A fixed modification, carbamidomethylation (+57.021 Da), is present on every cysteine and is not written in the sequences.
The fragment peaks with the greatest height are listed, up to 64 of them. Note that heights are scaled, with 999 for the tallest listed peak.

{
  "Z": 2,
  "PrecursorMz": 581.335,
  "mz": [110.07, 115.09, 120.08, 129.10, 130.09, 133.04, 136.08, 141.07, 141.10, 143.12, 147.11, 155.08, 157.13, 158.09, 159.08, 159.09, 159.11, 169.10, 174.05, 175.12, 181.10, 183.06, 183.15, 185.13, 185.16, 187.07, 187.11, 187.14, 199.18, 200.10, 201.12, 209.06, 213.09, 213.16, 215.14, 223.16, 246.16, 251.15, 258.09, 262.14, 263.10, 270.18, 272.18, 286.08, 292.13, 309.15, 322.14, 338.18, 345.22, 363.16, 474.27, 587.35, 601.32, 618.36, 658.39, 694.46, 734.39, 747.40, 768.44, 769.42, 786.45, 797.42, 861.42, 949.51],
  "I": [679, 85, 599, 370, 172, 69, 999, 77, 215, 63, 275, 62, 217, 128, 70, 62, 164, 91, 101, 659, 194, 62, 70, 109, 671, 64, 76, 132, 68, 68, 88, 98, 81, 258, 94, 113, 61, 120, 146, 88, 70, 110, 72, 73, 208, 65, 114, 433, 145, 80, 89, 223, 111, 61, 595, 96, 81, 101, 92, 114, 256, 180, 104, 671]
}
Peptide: LVYQALEVAR
Confidence: very high, 99%
Modified residues: none
Calculated mass: 1160.6554 Da
Explained intensity: 47%
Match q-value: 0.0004
Neutral mass: 1160.655 Da
Peptide ends: one end was not made by the enzyme
Matched peaks:
imm Y	136.08
a2+	185.16
y8+	949.51
y1+	175.12
y6+	658.39
b2+	213.16
y7+	786.45
y5+	587.35
internal AL-CO	157.13
internal YQ	292.13
y3+	345.22
y1-NH3+	158.09
y7-NH3+	769.42
internal AL	185.13
y7-H2O+	768.44
y4+	474.27
internal YQA	363.16
internal QA	200.10
y2+	246.16

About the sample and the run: The study covers Spodoptera frugiperda and Trichoplusia ni. Experimental condition: strain: Sf21; material: cells; extract: tryptic peptides, high pH reversed-phase prefractionated; method: MaxQuant Andromeda peak list, HCD FTMS. Protease: trypsin. Multiply charged fragments may be listed at their singly charged m/z, since the data were charge-deconvoluted.